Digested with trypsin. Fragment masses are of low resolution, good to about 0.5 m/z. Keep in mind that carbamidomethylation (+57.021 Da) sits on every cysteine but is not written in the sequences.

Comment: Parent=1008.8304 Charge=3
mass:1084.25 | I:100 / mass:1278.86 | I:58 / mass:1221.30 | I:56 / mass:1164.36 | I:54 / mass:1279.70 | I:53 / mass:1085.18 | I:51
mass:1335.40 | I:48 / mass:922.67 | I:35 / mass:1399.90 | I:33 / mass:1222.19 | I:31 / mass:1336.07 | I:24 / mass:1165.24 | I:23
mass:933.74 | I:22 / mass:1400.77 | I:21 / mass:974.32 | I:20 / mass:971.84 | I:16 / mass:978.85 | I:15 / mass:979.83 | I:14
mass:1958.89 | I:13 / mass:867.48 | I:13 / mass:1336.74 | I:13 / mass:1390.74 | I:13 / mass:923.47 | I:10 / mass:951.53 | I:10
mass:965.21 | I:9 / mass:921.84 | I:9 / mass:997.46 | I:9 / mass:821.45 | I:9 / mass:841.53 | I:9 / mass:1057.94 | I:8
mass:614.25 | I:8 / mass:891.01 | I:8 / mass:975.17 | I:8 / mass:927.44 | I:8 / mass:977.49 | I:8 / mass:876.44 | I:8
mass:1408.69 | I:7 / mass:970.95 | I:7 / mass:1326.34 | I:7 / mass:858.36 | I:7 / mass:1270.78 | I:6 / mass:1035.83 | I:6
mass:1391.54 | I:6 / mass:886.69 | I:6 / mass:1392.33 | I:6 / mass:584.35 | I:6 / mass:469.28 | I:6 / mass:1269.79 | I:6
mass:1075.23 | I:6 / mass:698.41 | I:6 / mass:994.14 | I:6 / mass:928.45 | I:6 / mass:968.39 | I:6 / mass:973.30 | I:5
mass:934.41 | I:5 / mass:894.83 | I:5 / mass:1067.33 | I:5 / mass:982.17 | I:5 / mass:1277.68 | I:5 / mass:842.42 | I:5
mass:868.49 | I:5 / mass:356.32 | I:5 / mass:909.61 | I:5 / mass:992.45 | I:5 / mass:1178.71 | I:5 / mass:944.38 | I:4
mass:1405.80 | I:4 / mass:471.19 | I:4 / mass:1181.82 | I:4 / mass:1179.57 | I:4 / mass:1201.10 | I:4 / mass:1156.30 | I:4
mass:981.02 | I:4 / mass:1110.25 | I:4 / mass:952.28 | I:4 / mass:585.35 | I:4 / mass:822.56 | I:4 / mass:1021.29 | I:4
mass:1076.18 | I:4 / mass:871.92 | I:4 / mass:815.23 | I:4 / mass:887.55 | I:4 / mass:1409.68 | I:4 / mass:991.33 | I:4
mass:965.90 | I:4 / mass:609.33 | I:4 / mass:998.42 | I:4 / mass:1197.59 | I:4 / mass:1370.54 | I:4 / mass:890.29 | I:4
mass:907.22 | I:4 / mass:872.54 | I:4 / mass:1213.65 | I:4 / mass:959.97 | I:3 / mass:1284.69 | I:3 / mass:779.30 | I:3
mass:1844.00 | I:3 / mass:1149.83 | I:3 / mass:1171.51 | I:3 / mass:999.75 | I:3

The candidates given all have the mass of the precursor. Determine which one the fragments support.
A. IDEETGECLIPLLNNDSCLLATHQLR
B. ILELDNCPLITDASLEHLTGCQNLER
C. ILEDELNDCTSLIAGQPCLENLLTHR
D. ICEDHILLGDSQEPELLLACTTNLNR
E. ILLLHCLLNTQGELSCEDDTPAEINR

Answer: B

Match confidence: 99%
Interpreted peaks: 1084.25 is y19++, 1278.86 is y22++, 1221.30 is y21++, 1164.36 is y20++, 1335.40 is y23++, 922.67 is y16++, 1399.90 is y24++, 933.74 is y24+++, 978.85 is y17++, 1390.74 is y24-H2O++, 841.53 is b7-NH3, 614.25 is y10++, 977.49 is y8, 876.44 is y7, 584.35 is b5, 469.28 is b4, 698.41 is b6, 842.42 is b7-NH3 isotope, 356.32 is b3, 1181.82 is b10, 871.92 is y15++, 1844.00 is y16